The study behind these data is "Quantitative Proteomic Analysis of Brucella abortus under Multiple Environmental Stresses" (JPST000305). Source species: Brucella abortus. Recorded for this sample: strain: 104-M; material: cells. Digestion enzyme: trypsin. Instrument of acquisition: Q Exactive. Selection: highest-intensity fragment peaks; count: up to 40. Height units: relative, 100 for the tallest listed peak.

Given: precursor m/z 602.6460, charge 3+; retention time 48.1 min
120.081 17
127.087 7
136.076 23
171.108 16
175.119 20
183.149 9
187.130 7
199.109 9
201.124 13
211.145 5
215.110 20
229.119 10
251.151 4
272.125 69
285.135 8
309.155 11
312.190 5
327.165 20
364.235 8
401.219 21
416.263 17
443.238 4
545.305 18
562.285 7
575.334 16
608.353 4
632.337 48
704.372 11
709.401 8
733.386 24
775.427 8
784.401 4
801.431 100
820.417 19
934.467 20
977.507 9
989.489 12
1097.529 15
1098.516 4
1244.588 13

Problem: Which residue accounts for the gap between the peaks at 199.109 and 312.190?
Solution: The gap amounts to 113.081; the matching residue is leucine or isoleucine (L/I) at residue mass 113.084.

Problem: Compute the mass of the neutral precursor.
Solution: The value is 1804.916 Da, the product of (m/z − 1.00728) and 3.

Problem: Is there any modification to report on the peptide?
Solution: No.

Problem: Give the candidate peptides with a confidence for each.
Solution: TPIIHFYNSTSELQR (prob. 0.99)

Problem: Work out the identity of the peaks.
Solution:
175.119,y1
416.263,y3
545.305,y4
632.337,y5
733.386,y6
820.417,y7
934.467,y8
1097.529,y9
1244.588,y10
199.109,b2
312.190,b3
709.401,b6
364.235,IIH internal
608.353,PIIHF internal
120.081,Imm-F
136.076,Imm-Y
Probable second peptide in the scan: VDGMPEGMVIR/2 at m/z 602.30, with b3 272.125, y5 575.334, y6 704.372, y7 801.431, y9 989.489